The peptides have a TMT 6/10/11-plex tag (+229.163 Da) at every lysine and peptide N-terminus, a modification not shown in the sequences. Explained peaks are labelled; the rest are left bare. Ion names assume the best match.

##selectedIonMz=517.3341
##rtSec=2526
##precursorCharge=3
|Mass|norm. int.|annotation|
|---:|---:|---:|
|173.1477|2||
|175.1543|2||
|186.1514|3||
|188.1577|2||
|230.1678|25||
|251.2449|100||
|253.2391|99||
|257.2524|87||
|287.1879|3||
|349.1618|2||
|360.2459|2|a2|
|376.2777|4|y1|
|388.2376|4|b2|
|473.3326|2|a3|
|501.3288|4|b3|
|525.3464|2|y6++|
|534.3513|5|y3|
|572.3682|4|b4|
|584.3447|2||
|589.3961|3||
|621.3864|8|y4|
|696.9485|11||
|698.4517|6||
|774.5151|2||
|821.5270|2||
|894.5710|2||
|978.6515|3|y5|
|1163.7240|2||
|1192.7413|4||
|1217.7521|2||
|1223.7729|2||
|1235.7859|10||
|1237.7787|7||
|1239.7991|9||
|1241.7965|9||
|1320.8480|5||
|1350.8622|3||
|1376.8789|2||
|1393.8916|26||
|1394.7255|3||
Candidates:
1) GTIAKSGTK: 90%
Monoisotopic mass: 1548.9808 Da; Precursor error: -0.2 ppm; Bonds covered: 6 of 8; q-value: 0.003; Observed mass: 1548.980 Da; Termini: one end was not made by the enzyme

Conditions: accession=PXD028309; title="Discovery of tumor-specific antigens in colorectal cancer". Organism: Homo sapiens. The study searches for MHC class I-presented tumor-specific antigens in colorectal cancer using a proteogenomic approach with personalized RNA-seq databases. Immunopeptidomes were profiled from colorectal cancer cell lines (four TMT-multiplexed technical replicates per line) and from patient tumors with matched normal adjacent tissue multiplexed in one run per patient. CHAPS lysis, W6/32 anti-HLA class I immunoprecipitation of MHC I peptides, TMT labeling (TMT6plex cell lines, TMT10plex tissues), C18 desalting; nanoLC C18 106-min gradient, Orbitrap Exploris 480 positive mode DDA top20. Sample conditions: material: cells; strain: RKO; clinical group: colorectal carcinoma; extract: MHC class I immunoprecipitation (W6/32); tmt channels: four technical replicates of one cell line (126-129). The peptides come from proteins digested with trypsin. The instrument in this experiment was Orbitrap Exploris 480.